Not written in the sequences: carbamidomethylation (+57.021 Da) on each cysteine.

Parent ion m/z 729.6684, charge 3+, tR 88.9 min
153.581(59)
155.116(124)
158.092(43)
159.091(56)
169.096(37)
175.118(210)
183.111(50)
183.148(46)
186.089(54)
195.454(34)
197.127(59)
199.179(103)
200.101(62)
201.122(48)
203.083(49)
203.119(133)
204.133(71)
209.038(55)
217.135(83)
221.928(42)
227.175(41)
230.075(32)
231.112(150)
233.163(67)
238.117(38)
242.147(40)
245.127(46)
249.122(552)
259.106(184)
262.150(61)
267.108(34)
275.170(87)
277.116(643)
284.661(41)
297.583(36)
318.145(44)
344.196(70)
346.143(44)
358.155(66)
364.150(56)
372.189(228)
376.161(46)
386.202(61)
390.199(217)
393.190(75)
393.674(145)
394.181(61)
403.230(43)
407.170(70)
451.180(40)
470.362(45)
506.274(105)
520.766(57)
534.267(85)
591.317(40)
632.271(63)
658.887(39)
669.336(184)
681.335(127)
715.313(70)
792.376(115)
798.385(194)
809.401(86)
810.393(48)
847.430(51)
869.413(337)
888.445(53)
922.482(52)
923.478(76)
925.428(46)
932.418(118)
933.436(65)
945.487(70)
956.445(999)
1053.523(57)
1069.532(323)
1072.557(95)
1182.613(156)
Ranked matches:
1) VAM[Oxidation]QDATAQMAMLQFMQAGK 0.90
Calculated monoisotopic mass: 2185.9992 Da
Mass error: -7.2 ppm
Intensity explained: 13%
Backbone bonds with an ion: 11 of 19
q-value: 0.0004
Species: Nitrospira moscoviensis
Observed mass: 2185.983 Da
Ions assigned: [(681.335, "y6"), (932.418, "b9"), (792.376, "y7-NH3"), (275.170, "y3"), (809.401, "y7"), (534.267, "y5"), (204.133, "y2"), (715.313, "b7-H2O"), (632.271, "b6"), (386.202, "y4-NH3"), (1053.523, "y9"), (922.482, "y8"), (318.145, "b3"), (403.230, "y4")]
Probably co-isolated: EFLLSAEYIMSR [z=2] - y1 175.118, y2 262.150, b2 277.116, b3 390.199, y3 393.190, y4 506.274, y5 669.336, y6 798.385, y7 869.413, y8 956.445, y9 1069.532, y10 1182.613

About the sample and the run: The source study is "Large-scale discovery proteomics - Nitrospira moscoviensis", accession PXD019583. This one is from Nitrospira moscoviensis. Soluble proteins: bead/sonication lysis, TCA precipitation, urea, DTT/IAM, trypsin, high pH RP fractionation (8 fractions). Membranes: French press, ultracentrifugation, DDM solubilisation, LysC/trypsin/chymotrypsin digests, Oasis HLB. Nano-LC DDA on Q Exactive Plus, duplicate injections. The sample: run type: fraction series; strain: M-1; genome: NZ_CP011801.1; material: cells; medium: NOB mineral salts medium with nitrite; setting: membrane bioreactor, steady state; extract: soluble protein fraction, high pH reversed-phase fractionated; fraction: high pH fraction 8. Cleaved with trypsin.